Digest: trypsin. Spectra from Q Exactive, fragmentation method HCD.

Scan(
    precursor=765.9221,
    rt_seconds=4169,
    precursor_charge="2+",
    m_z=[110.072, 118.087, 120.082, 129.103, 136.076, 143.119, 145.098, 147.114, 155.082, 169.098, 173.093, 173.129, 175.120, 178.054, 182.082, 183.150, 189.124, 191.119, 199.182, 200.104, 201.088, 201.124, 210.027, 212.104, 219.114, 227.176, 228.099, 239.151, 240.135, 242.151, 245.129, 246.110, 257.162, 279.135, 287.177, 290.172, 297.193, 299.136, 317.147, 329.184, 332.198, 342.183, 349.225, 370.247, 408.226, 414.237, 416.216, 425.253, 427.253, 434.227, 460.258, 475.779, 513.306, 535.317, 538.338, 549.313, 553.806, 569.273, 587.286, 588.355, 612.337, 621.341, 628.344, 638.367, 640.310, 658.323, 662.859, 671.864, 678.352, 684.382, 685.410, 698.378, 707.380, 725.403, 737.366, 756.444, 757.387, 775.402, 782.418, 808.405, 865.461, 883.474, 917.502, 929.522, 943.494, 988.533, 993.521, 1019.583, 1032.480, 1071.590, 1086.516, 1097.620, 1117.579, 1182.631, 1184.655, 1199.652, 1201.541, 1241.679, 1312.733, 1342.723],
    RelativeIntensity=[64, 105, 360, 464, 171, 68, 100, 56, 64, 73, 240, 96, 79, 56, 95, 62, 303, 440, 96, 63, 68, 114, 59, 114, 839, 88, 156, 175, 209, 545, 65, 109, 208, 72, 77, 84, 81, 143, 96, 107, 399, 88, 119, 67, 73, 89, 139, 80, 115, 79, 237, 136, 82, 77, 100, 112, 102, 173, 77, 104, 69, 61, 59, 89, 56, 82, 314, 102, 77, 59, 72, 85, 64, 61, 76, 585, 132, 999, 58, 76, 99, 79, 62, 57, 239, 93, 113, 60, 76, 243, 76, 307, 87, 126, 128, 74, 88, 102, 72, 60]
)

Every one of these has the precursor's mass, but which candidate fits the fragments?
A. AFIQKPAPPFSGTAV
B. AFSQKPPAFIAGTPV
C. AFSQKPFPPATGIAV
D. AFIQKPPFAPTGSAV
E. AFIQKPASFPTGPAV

(A)
Matched b and y ions per candidate: 26 for A, 6 for B, 9 for C, 19 for D and 16 for E.

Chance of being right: 99%
Ions assigned: 775.402 y8 | 219.114 b2 | 756.444 b7 | 242.151 internal-IQ | 191.119 a2 | 332.198 b3 | 120.082 imm(F) | 662.859 b13-H2O(2+) | 1097.620 b10 | 189.124 y2 | 1071.590 y11 | 173.093 internal-TA | 943.494 y10 | 460.258 b4 | 257.162 internal-QK | 228.099 internal-SGT-H2O | 416.216 y5-H2O | 475.779 b9(2+) | 757.387 y8-H2O | 1184.655 b11 | 1182.631 y12-NH3 | 427.253 b8(2+) | 549.313 b10(2+) | 246.110 internal-SGT | 329.184 y4-H2O | 118.087 y1 | 588.355 b5 | 671.864 b13(2+) | 1241.679 b12 | 145.098 internal-TA-CO | 317.147 internal-SGTA | 342.183 internal-PPF | 698.378 b14-H2O(2+) | 290.172 y3 | 297.193 internal-KPA | 425.253 internal-QKPA | 434.227 y5 | 587.286 internal-PPFSGT | 678.352 y7 | 1199.652 y12 | 169.098 internal-PA | 685.410 b6 | 1312.733 y13 | 612.337 b12-H2O(2+) | 370.247 internal-IQK | 245.129 internal-PF | 155.082 internal-TA-H2O | 707.380 b14(2+) | 621.341 b12(2+) | 1342.723 b13